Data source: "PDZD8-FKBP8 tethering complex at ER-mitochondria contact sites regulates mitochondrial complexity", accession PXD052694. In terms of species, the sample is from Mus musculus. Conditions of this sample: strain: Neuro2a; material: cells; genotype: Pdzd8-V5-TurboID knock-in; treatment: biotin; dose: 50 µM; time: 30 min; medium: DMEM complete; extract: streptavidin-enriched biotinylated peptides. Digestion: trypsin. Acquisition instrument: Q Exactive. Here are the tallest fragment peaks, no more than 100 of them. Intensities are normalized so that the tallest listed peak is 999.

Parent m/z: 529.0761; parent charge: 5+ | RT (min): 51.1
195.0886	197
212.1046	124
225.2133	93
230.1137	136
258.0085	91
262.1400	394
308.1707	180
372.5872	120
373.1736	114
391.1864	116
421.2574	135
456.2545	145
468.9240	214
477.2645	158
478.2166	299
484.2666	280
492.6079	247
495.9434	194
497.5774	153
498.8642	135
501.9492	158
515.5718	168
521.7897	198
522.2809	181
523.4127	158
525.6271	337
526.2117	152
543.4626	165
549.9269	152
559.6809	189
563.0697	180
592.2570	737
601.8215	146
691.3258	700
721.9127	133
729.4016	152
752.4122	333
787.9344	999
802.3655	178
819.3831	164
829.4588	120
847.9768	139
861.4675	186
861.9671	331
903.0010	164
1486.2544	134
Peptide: LGHLVHRKTC(cam)TTVAFTQVNSEDK
Assignment confidence: firm
Other candidates: none found
PTMs: carbamidomethylation on C10; Chemical formula: C113H185N35O36S; Precursor mass error: -0.0 ppm; Share of listed intensity explained: 62%; Bonds covered: 13 of 22; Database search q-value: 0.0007; Source protein: Large ribosomal subunit protein eL8 (Rpl7a, P12970); Protein positions: 190-212; Species: Mus musculus; Residues whose order the peaks leave open: L1-H3, V5-C10, D22-K23
Interpreted peaks:
- 262.1400: y2
- 391.1864: y3
- 478.2166: y4
- 592.2570: y5
- 691.3258: y6
- 819.3831: y7
- 308.1707: b3
- 421.2574: b4
- 601.8215: b10++
- 468.9240: b12+++
- 752.4122: b13++
- 501.9492: b13+++
- 787.9344: b14++
- 525.6271: b14+++
- 861.4675: b15++
- 373.1736: y3-H2O
- 802.3655: y7-NH3
- 903.0010: b16-H2O++
- 195.0886: internal GH
- 212.1046: internal TQ-H2O
- 230.1137: internal TQ
- 861.9671: b15++ isotope